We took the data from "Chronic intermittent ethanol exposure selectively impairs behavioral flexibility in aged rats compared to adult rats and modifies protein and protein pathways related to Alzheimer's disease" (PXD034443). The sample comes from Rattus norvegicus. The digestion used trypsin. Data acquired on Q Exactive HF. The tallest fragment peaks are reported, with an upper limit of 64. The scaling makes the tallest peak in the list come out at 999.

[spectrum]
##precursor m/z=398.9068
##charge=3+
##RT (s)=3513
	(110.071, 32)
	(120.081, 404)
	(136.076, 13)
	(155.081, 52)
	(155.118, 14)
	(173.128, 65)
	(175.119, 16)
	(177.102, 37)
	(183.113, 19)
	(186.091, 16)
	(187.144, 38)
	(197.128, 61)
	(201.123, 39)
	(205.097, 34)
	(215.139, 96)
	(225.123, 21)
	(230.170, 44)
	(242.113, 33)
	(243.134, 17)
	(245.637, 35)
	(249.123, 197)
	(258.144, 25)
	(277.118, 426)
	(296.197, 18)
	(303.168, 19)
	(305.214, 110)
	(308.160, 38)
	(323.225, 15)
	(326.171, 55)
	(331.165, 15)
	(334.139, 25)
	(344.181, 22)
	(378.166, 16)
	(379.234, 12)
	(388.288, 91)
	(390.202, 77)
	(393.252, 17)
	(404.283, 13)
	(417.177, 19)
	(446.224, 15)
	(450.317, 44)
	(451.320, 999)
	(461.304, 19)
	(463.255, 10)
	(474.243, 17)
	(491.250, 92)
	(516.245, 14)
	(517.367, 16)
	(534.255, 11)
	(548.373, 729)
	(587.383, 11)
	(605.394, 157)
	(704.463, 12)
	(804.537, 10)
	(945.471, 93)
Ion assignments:
y1 451.320
y2 548.373
y3 605.394
y4 704.463
b2 277.118
b3 390.202
b4 491.250
y3-H2O 587.383
a2 249.123
a4 463.255
internal-GP 155.081
internal-TV-CO 173.128
internal-TV-H2O 183.113
internal-IT-CO 187.144
internal-IT-H2O 197.128
internal-TV 201.123
internal-IT 215.139
internal-EI-H2O 225.123
internal-EI 243.134
internal-TVG 258.144
internal-EIT-H2O 326.171
internal-EIT 344.181
Imm-F 120.081
cleaved tag 305.214
Matches:
1) FEITVGPK(tmtpro) (almost certain, 99%)
PTMs: a TMTpro tag on K8
Elemental formula: C50[13C]7H92N10[15N]2O15
Theoretical neutral mass: 1193.6981 Da
Mass error: +0.4 ppm
Matched intensity: 82%
Bond coverage: 6 of 7
From protein: AP-3 complex subunit mu-2 (Ap3m2, P53678)
Species: Rattus norvegicus
Residues the ladder does not order: F1-E2